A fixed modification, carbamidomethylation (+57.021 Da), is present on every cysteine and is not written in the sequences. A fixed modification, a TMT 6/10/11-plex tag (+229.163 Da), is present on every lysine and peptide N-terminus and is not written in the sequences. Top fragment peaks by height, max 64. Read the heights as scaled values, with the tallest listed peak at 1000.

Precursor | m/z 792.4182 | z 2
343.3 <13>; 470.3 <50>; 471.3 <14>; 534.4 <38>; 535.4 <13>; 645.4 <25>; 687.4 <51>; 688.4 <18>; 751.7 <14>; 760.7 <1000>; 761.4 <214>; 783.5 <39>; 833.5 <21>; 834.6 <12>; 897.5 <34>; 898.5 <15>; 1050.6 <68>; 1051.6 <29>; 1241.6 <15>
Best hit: ITGADFTDVLM[+15.9949]R (fairly high)
Formula: C66[13C]4H115N16[15N]O22S; Monoisotopic mass: 1582.8228 Da; Precursor mass error: -0.6 ppm; Cleavages seen: 3 of 11; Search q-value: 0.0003; Protein match: Pentapeptide repeat (Synpcc7942_0313, Q31RH4); Taxon: Synechococcus elongatus; Residues the ladder does not order: T2-D5, F6-D8, V9-R12
Ion assignments: [(534.4, "y4"), (897.5, "y7"), (1241.6, "y11"), (343.3, "b1"), (687.4, "b5"), (1050.6, "b8"), (783.5, "p-H2O++"), (535.4, "y4 isotope"), (688.4, "b5 isotope"), (898.5, "y7 isotope"), (1051.6, "b8 isotope")]

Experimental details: Source organism: Synechococcus elongatus PCC 7942 = FACHB-805. The study asks how the circadian clock controls glycogen metabolism in the cyanobacterium Synechococcus elongatus PCC 7942, focusing on rhythmic condensation of glycogen synthase GlgA. Cells collected at dawn and dusk were separated into insoluble pellet and soluble supernatant fractions, and their proteomes were compared by TMT-labelled quantitative proteomics. Experimental condition: strain: PCC 7942; time: dawn; extract: insoluble pellet fraction. Cleaved with trypsin. Setup: Orbitrap Fusion Lumos, CID. MS2 resolution: low (0.5 m/z tolerance).